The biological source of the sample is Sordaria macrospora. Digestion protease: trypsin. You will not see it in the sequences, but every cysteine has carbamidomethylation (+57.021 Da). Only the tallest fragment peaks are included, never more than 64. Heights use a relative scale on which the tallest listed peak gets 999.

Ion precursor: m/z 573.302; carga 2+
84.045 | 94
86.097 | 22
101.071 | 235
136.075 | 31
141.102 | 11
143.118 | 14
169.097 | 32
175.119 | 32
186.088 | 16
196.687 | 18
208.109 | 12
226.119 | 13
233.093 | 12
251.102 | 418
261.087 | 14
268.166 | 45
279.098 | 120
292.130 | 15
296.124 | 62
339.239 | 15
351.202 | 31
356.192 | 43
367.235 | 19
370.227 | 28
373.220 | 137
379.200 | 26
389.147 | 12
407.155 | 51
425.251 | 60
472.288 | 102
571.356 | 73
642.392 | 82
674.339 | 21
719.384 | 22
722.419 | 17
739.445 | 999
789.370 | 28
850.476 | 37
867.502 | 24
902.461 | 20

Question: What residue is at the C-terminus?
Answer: R, that is, arginine.

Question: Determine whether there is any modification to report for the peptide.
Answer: None to report.

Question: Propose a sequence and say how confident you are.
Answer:
  DYQPAVVPTR: 0.99

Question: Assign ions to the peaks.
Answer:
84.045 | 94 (immonium Q-17)
86.097 | 22 (unassigned)
101.071 | 235 (immonium Q)
136.075 | 31 (immonium Y)
141.102 | 11 (PA-28 internal)
143.118 | 14 (unassigned)
169.097 | 32 (PA internal)
175.119 | 32 (y1)
186.088 | 16 (unassigned)
196.687 | 18 (unassigned)
208.109 | 12 (unassigned)
226.119 | 13 (QP internal)
233.093 | 12 (unassigned)
251.102 | 418 (a2)
261.087 | 14 (b2-18)
268.166 | 45 (PAV internal)
279.098 | 120 (b2)
292.130 | 15 (YQ internal)
296.124 | 62 (unassigned)
339.239 | 15 (unassigned)
351.202 | 31 (unassigned)
356.192 | 43 (y3-17)
367.235 | 19 (PAVV internal)
370.227 | 28 (y7^2)
373.220 | 137 (y3)
379.200 | 26 (unassigned)
389.147 | 12 (b3-18)
407.155 | 51 (b3)
425.251 | 60 (y8-18^2)
472.288 | 102 (y4)
571.356 | 73 (y5)
642.392 | 82 (y6)
674.339 | 21 (unassigned)
719.384 | 22 (unassigned)
722.419 | 17 (y7-17)
739.445 | 999 (y7)
789.370 | 28 (unassigned)
850.476 | 37 (y8-17)
867.502 | 24 (y8)
902.461 | 20 (unassigned)

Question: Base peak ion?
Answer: m/z 739.445: y7, the last 7 residues (PAVVPTR), charge 1+.